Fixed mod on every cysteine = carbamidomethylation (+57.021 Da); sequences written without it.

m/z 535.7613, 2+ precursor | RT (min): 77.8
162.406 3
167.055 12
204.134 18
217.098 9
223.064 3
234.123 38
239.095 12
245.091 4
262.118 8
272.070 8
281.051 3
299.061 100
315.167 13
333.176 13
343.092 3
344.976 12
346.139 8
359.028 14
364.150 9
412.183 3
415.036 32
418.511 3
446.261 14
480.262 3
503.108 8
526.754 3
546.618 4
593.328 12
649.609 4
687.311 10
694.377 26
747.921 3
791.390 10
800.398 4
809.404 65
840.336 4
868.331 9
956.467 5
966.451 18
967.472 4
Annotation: y2 +GK = 204.134; y3 +E = 333.176; y4 +I = 446.261; y5 +F = 593.328; y6 +T = 694.377; y7 +D = 809.404; y8 +F = 956.467; b2 +NF = 262.118; y3-H2O = 315.167; y7-H2O = 791.390; b2-NH3 = 245.091; a2 = 234.123; precursor-H2O 2+ = 526.754; int(FDT-H2O) = 346.139; int(FDT) = 364.150
Hits:
#1 NFDTFIEGK | very strong, 99%
Modifications: none | Formula: C49H71N11O16 | Theoretical neutral mass: 1069.5080 Da | Precursor mass error: +0.0 ppm | Bonds covered: 7 of 8 | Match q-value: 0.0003 | Measured neutral mass: 1069.508 Da | Order not shown by the fragments: G8-K9

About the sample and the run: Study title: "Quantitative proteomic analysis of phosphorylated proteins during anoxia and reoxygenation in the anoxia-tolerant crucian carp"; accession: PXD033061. Source organism: Carassius carassius. Recorded for this sample: material: brain; extract: phosphopeptides (TiO2 enrichment). enzyme=trypsin. Acquisition instrument: Q Exactive.